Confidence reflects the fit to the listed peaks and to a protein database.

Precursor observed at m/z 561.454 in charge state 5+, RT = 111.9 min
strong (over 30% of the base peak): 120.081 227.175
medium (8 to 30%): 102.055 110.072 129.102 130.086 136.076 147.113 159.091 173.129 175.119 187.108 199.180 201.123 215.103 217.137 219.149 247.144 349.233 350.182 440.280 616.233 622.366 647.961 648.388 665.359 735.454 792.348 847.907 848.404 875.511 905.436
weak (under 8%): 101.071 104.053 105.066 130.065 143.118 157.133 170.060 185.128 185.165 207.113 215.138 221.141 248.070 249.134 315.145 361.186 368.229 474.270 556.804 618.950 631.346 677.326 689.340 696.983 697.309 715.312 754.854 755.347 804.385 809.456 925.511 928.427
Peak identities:
mz,ion
147.113,y1 +K
689.340,y11^2
754.854,y12^2 +M
804.385,y13^2 +V
847.907,y14^2 +S
618.950,y15^3 +C(cam)
647.961,y16^3 +S
696.983,y17^3 +F
315.145,b2 +WQ
616.233,b5 +EGN(deam)
715.312,b6 +V
129.102,y1-H2O
130.086,y1-NH3
101.071,imm. Q
102.055,imm. E
104.053,imm. M
110.072,imm. H
120.081,imm. F
136.076,imm. Y
159.091,imm. W
848.404,y14^2 M+1
Ranked matches:
1. WQEGN(deam)VFSC(cam)SVMHEALHNHYTQK	moderate
2. WQEGNVFSC(cam)SVMHEALHNHYTQ(deam)K	very weak
Localization is not certain.
Protein: Immunoglobulin heavy constant gamma 4 (IGHG4, P01861); Position in protein: 297-319; Protein's organism: Homo sapiens; Observed mass: 2802.234 Da

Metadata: The sample originates from Homo sapiens. Proteome characterization of organ-confined prostate tumors and adjacent non-malignant prostate tissue from formalin-fixed paraffin-embedded radical prostatectomy specimens. This part holds six samples, each fractionated into six strong anion exchange fractions and quantified against a super-SILAC spike-in standard. Experimental condition: material: prostate tissue, FFPE radical prostatectomy; extract: whole cell protein extract, FASP digest; method: super-SILAC spike-in, SAX fractionation, Q Exactive. Peptides were generated by digestion with trypsin. Acquired with HCD fragmentation.